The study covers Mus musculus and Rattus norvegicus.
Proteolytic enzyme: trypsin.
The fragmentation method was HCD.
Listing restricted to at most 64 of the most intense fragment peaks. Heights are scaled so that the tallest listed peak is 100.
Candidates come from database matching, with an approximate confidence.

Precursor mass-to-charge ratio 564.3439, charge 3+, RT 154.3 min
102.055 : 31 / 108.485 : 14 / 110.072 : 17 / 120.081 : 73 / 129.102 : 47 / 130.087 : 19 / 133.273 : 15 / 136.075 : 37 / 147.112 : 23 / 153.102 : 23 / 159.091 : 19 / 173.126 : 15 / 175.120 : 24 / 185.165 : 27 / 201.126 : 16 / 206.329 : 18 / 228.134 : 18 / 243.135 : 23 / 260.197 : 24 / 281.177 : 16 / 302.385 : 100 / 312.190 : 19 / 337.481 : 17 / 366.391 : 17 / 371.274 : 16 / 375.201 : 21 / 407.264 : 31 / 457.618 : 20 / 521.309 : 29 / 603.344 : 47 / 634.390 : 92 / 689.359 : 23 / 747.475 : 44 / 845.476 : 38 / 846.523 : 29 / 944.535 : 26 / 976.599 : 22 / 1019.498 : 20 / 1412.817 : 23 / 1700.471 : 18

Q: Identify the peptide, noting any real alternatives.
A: {"KYPTLLEVLLNFLK": "confident"}

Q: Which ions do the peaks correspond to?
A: 147.112 is y1+; 260.197 is y2+; 407.264 is y3+; 521.309 is y4+; 634.390 is y5+; 747.475 is y6+; 603.344 is b5+; 845.476 is b7+; 944.535 is b8+; 129.102 is y1-H2O+; 130.087 is y1-NH3+; 228.134 is internal LN; 243.135 is internal LE; 312.190 is internal PTL; 375.201 is internal LNF; 102.055 is Imm-E; 120.081 is Imm-F; 136.075 is Imm-Y

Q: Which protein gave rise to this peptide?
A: Serine/threonine-protein kinase mTOR (Mtor, Q9JLN9, Mus musculus), residues 860 to 873; it is shared, with other genes numbering 1.

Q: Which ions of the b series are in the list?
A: b5, b7 and b8.